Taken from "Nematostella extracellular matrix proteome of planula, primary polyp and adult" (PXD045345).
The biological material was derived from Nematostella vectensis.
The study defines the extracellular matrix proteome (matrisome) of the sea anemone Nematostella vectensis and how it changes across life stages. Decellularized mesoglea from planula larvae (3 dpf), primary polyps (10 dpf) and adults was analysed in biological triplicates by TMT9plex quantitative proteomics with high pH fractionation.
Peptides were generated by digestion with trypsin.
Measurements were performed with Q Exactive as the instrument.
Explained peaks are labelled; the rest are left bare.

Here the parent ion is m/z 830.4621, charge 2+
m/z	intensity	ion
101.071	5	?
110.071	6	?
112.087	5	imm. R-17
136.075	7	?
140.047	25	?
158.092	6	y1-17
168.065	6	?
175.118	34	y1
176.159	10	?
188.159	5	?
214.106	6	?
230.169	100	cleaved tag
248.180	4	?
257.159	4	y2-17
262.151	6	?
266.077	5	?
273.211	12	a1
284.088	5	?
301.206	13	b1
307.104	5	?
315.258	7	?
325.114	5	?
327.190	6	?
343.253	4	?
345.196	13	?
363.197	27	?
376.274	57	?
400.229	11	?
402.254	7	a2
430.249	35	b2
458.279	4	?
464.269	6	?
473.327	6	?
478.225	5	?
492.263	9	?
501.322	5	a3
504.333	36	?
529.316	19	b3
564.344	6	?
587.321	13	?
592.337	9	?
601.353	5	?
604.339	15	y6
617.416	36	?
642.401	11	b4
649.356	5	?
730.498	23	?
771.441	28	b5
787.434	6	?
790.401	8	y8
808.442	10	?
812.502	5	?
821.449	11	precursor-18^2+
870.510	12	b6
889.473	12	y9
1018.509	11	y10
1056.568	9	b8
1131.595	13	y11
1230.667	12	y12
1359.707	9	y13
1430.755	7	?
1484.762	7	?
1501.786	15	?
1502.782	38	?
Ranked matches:
1. (+229.16)-AEVLEVGEGTATVR (prob. 99%)
Theoretical neutral mass: 1658.9042 Da
Precursor error: +3.3 ppm
Backbone bonds with an ion: 8 of 13
Species: Nematostella vectensis